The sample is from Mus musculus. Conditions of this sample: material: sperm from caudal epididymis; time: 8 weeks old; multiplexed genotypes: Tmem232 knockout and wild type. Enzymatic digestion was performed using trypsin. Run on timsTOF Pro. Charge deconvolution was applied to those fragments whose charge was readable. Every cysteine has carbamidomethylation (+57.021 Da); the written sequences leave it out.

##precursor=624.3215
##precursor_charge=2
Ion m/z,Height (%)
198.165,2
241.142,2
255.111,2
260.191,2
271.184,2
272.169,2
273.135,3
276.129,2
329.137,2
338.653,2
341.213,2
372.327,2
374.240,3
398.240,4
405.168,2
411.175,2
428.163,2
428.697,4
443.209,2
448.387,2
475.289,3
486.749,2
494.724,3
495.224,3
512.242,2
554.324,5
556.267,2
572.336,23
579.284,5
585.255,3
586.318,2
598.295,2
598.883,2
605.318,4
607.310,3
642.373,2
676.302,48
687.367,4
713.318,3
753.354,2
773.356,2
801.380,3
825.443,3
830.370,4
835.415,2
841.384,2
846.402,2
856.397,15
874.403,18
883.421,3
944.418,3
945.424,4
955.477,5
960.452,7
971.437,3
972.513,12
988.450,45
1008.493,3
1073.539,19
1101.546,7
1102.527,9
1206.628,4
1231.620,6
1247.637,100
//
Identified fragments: b2 276.129; b5^2 338.653; y3 374.240; b7-18^2 428.697; y4 475.289; y8^2 486.749; b8^2 494.724; b8^2+i 495.224; y5-18 554.324; y5 572.336; b5 676.302; y6 687.367; b6 773.356; y7-18 825.443; b7-18 856.397; b7 874.403; y8-17 955.477; a8 960.452; b8-17 971.437; y8 972.513; b8 988.450; a9 1073.539; b9 1101.546; precursor 1247.637
Proposed peptides:
#1 FQERDPTNIK (confidence 0.99)
Modified residues: none; Theoretical neutral mass: 1246.6306 Da; Error: -1.7 ppm; Intensity explained: 75%; Bonds covered: 7 of 9; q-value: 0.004; Termini: one end was not made by the enzyme; Order taken from the database: F1-Q2, E3-R4